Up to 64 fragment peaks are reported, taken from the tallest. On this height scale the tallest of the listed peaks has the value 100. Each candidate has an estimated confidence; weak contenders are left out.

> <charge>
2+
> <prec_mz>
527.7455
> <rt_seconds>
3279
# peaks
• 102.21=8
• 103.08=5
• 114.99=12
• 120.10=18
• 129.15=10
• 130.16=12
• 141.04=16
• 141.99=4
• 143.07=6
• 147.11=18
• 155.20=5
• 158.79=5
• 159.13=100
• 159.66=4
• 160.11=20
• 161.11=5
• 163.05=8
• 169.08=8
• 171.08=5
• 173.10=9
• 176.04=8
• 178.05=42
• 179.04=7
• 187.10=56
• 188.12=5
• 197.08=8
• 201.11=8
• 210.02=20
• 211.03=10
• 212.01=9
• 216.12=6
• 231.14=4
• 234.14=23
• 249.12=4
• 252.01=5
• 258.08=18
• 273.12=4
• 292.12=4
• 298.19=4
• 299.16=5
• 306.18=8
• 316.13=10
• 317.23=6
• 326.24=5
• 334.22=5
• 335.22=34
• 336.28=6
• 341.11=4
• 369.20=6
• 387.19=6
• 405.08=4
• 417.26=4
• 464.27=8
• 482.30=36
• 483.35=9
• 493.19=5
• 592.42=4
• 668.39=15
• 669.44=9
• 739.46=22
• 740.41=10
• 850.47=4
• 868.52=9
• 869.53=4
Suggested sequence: DAEAWFTSK, secure
Modified residues: none; Calculated mass: 1053.4767 Da; Mass error: -0.3 ppm; Matched intensity: 43%; Bond coverage: 7 of 8; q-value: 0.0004
Explained peaks: 147.11: y1, 234.14: y2, 335.22: y3, 482.30: y4, 668.39: y5, 739.46: y6, 868.52: y7, 187.10: b2, 316.13: b3, 387.19: b4, 129.15: y1-H2O, 130.16: y1-NH3, 216.12: y2-H2O, 464.27: y4-H2O, 850.47: y7-H2O, 169.08: b2-H2O, 298.19: b3-H2O, 369.20: b4-H2O, 120.10: immonium F, 483.35: y4 iso1, 740.41: y6 iso1, 869.53: y7 iso1

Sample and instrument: Enzyme used for proteolysis: trypsin. The technique used to fragment the peptides was HCD. Fragment tolerance: 0.5 m/z.